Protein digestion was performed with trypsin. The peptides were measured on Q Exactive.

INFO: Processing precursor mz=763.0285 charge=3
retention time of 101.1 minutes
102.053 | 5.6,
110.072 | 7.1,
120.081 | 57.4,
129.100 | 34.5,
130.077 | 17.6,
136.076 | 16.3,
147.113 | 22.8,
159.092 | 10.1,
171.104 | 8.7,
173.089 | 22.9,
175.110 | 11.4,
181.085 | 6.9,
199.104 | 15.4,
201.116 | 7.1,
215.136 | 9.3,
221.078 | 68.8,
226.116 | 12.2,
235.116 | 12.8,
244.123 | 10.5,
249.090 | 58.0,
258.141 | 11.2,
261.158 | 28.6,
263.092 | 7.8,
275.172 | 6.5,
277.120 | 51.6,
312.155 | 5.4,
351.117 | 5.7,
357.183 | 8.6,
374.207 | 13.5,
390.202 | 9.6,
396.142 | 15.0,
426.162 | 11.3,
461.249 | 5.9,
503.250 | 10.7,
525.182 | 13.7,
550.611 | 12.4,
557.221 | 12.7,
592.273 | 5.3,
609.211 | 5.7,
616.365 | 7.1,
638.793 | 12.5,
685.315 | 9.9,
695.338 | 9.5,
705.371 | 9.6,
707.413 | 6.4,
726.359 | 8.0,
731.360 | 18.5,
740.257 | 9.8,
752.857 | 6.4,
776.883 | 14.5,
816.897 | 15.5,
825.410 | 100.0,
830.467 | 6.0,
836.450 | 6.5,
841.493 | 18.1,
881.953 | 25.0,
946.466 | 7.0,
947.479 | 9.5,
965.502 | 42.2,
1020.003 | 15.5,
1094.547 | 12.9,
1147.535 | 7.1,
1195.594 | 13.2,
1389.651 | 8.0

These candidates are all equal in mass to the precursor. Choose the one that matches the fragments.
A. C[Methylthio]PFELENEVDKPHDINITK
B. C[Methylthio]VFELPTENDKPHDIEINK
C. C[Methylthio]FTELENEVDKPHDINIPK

It is B, C[Methylthio]VFELPTENDKPHDIEINK. Matched ions (b and y): 2 for A, 12 for B and 2 for C.

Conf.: 0.99
Assignments: 110.072 [imm(H)], 120.081 [imm(F)], 147.113 [y(1)], 221.078 [a(2)], 261.158 [y(2)], 277.120 [internal-FE], 390.202 [internal-FEL], 396.142 [b(3)], 525.182 [b(4)], 557.221 [internal-PTEND], 592.273 [internal-PHDIE], 616.365 [y(5)], 685.315 [internal-PTENDK], 726.359 [y(12)(2+)], 776.883 [y(13)(2+)], 816.897 [y(14)-17(2+)], 825.410 [y(14)(2+)], 881.953 [y(15)(2+)], 946.466 [y(16)(2+)], 947.479 [y(8)-18], 965.502 [y(8)], 1020.003 [y(17)(2+)]